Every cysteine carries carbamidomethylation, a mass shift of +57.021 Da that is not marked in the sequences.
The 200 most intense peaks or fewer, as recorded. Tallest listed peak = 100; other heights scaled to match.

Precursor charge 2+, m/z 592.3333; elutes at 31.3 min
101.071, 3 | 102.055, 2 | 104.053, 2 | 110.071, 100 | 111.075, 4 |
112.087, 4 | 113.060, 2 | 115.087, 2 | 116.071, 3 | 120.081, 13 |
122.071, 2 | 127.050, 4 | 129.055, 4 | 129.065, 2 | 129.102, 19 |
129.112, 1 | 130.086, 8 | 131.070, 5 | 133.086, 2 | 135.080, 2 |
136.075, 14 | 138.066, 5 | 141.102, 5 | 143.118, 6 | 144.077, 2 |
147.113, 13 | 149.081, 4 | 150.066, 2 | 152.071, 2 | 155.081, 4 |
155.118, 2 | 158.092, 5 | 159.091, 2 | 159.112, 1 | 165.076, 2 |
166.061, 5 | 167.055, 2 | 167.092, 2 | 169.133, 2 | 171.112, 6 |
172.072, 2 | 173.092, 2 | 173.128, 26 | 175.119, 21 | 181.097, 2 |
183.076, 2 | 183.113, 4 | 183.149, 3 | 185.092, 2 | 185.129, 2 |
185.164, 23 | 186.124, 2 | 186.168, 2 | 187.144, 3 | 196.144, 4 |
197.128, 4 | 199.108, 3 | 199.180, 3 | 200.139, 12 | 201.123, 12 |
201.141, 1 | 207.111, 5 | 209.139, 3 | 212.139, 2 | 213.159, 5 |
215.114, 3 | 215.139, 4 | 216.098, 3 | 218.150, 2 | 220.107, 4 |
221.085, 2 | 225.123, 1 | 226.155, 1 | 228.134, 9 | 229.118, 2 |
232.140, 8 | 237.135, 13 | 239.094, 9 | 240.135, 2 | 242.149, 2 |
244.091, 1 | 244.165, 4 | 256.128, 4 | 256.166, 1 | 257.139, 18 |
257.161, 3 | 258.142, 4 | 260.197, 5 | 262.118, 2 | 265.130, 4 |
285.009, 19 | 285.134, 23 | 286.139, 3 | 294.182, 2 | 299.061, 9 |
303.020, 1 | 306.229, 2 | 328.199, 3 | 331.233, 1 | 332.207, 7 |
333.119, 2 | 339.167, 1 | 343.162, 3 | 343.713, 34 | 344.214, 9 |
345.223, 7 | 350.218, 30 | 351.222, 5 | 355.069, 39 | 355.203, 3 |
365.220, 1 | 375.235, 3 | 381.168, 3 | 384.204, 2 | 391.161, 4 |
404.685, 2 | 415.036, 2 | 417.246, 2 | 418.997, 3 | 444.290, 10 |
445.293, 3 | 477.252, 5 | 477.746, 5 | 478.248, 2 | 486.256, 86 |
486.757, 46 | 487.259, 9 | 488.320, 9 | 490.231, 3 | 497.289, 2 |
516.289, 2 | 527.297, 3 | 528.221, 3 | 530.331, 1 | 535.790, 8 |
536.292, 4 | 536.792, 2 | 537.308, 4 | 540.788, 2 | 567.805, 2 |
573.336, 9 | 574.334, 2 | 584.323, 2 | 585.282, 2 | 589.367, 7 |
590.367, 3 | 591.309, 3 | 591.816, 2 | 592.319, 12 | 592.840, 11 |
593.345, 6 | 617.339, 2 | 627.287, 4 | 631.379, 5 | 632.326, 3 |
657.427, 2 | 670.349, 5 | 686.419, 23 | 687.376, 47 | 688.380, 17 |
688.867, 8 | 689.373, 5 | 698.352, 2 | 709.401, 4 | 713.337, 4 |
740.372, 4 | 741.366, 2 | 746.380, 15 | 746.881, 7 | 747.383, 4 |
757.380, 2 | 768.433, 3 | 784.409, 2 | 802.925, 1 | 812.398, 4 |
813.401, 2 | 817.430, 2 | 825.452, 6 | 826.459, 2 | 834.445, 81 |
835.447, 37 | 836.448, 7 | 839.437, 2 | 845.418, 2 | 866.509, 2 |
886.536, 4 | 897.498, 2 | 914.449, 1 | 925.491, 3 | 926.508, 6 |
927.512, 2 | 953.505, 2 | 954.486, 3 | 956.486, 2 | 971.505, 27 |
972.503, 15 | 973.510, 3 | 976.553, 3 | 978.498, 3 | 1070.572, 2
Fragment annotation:
* 102.06 = E immonium
* 110.07 = H immonium
* 111.08 = H immonium iso1
* 112.09 = R-NH3 immonium
* 120.08 = F immonium
* 129.11 = R immonium
* 143.12 = internal IG-CO
* 158.09 = y_1-NH3
* 171.11 = internal IG
* 175.12 = y_1
* 185.16 = a_2
* 186.17 = a_2 iso1
* 201.12 = internal EV-CO
* 209.14 = internal VH-CO
* 213.16 = b_2
* 215.11 = y_2-NH3
* 216.10 = internal NE-CO
* 229.12 = internal EV
* 232.14 = y_2
* 237.14 = internal VH
* 244.09 = internal NE
* 257.14 = internal HF-CO
* 258.14 = internal HF-CO iso1
* 262.12 = internal FN
* 285.13 = internal HF
* 286.14 = internal HF iso1
* 328.20 = y_3-NH3
* 332.21 = b_3-H2O
* 343.16 = internal NEV
* 345.22 = y_3
* 350.22 = b_3
* 351.22 = b_3 iso1
* 384.20 = internal VHF
* 391.16 = internal FNE
* 444.29 = y_4
* 445.29 = y_4 iso1
* 477.25 = y_8-H2O^2
* 477.75 = y_8-NH3^2
* 478.25 = y_8-NH3^2 iso1
* 486.26 = y_8^2
* 486.76 = y_8^2 iso1
* 487.26 = y_8^2 iso2
* 490.23 = internal FNEV
* 497.29 = b_4
* 528.22 = internal HFNE
* 535.79 = y_9^2
* 536.29 = y_9^2 iso1
* 536.79 = y_9^2 iso2
* 573.34 = y_5
* 574.33 = y_5 iso1
* 670.35 = y_6-NH3
* 687.38 = y_6
* 688.38 = y_6 iso1
* 740.37 = b_6
* 834.45 = y_7
* 835.45 = y_7 iso1
* 836.45 = y_7 iso2
* 839.44 = b_7
* 954.49 = y_8-NH3
* 971.51 = y_8
* 972.50 = y_8 iso1
* 973.51 = y_8 iso2
* 1070.57 = y_9
Putative peptide: IVHFNEVIGR
How sure: 99%
Modifications: none
Molecular formula: C54H86N16O14
Precursor error: +0.9 ppm
Cleavages seen: 9 of 9
Taxon: Homo sapiens
Measured neutral mass: 1182.652 Da

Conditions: Sample origin: Homo sapiens. Conditions of this sample: run type: fraction series; strain: MHCC97H; material: cells; health: hepatocellular carcinoma; method: Q Exactive, data-dependent LC-MS/MS. Frag. method: HCD.